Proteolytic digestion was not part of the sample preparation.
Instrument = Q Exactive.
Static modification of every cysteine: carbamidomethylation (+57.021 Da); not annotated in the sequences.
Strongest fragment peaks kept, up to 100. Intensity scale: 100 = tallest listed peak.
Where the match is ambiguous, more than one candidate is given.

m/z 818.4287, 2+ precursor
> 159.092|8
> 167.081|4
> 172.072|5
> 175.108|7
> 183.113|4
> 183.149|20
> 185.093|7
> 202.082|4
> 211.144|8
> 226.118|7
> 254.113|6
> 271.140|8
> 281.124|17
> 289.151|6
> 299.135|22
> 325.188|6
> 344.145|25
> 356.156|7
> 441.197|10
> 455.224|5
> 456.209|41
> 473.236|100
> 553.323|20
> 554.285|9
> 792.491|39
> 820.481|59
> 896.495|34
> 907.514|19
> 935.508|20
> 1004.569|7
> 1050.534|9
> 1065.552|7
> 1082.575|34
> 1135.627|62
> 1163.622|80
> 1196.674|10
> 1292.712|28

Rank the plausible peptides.
LDDPIWRGPLPSNGV
Chance of being right: 99%

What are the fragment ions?
y5	473.236
b10	1163.622
a10	1135.627
y5-17	456.209
y10	1082.575
y9	896.495
y12	1292.712
b3	344.145
int PSN	299.135
int PIWR	553.323
int PI-28	183.149
int PSN-18	281.124
b4	441.197
b9	1050.534
b5	554.285
int PI	211.144
y3-18	271.140
W immonium	159.092
int PSNG	356.156
y10-17	1065.552
y2	175.108
int PS	185.093
y3	289.151
y5-18	455.224
int NG	172.072
int SN	202.082
int PS-18	167.081

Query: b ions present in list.
b3, b4, b5, b9 and b10.

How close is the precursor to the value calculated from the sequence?
Calculated m/z: 818.4281; error: +0.7 ppm.